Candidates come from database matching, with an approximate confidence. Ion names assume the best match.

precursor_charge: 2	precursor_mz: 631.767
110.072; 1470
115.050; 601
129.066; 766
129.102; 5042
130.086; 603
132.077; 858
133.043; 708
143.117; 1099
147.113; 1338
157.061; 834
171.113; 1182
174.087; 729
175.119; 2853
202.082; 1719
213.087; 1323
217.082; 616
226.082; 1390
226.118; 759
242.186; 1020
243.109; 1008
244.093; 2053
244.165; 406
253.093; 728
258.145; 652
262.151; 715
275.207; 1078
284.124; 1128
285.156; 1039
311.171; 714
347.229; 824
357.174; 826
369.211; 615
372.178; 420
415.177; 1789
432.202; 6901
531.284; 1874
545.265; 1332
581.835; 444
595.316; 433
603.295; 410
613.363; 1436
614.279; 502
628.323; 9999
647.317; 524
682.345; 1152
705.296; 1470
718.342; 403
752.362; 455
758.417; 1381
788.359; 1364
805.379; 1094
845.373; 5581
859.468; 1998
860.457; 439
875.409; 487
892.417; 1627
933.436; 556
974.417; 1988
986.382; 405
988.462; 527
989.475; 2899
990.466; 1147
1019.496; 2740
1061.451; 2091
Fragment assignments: 175.12 is y1 | 432.20 is y3 | 628.32 is y5 | 788.36 is y6 | 845.37 is y7 | 974.42 is y8 | 1061.45 is y9 | 202.08 is b2 | 415.18 is y3-NH3 | 174.09 is a2 | 133.04 is C(cam) immonium
ID: NSSEGC(+57.02)PVPC(+57.02)R (confident, 99%)
Modified residues: carbamidomethylation on C6 and carbamidomethylation on C10
Calculated monoisotopic mass: 1261.5180 Da
Protein's organism: Apis mellifera
Observed mass: 1261.519 Da
Stretches of unproven order: N1-S2, P7-V8, P9-C10

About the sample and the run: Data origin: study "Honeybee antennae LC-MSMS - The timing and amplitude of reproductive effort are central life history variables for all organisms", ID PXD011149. Taxonomy: Apis mellifera. Digestion: trypsin. Measurements were performed with Q Exactive as the instrument.